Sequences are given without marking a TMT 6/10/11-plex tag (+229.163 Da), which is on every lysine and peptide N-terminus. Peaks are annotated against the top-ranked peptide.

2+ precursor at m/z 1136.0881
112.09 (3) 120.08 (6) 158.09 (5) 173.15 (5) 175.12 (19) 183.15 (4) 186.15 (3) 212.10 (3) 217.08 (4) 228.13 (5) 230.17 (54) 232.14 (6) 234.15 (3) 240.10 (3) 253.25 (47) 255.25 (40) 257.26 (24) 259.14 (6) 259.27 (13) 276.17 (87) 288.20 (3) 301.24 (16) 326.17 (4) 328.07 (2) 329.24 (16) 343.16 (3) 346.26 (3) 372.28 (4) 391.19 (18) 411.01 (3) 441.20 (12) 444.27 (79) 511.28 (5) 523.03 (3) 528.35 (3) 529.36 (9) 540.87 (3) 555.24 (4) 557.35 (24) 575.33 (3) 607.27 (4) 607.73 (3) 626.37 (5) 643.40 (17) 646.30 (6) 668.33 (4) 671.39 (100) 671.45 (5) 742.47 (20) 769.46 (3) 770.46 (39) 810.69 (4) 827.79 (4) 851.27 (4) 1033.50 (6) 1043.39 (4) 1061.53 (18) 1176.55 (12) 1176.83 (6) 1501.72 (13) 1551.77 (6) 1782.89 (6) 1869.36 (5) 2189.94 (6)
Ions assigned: y1 (175.12) | y2 (276.17) | y3 (391.19) | y5 (607.27) | y9 (1061.53) | y10 (1176.55) | y11(2+) (646.30) | y13 (1501.72) | b1 (329.24) | b2 (444.27) | b3 (557.35) | b4 (671.39) | b5 (770.46) | y1-NH3 (158.09) | y2-NH3 (259.14) | a1 (301.24) | a3 (529.36) | a4 (643.40) | a5 (742.47) | int TD (217.08) | int LN (228.13) | int PLD (326.17) | int DLN (343.16) | int PLDD (441.20) | int PLDDN (555.24) | int PLDDNL (668.33) | R-NH3 immonium (112.09) | whole tag (230.17)
Proposed sequence: VDLNVPLDDNLNITDDTR
Posterior probability: 0.99
PTMs: only the fixed ones
Formula: C93[13C]4H160N25[15N]O36
Calculated monoisotopic mass: 2270.1593 Da
Precursor mass error: +1.0 ppm
Share of listed intensity explained: 70%
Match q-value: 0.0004
Measured neutral mass: 2270.162 Da
Residues the ladder does not order: P6-L7, N10-I13, T14-D15

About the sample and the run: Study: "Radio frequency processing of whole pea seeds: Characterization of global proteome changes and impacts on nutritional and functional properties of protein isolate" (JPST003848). Taxon: Lathyrus oleraceus subsp. oleraceus. Experimental condition: material: seed protein isolate. Protease for the digest: trypsin. Tandem mass spectra were obtained on Q Exactive.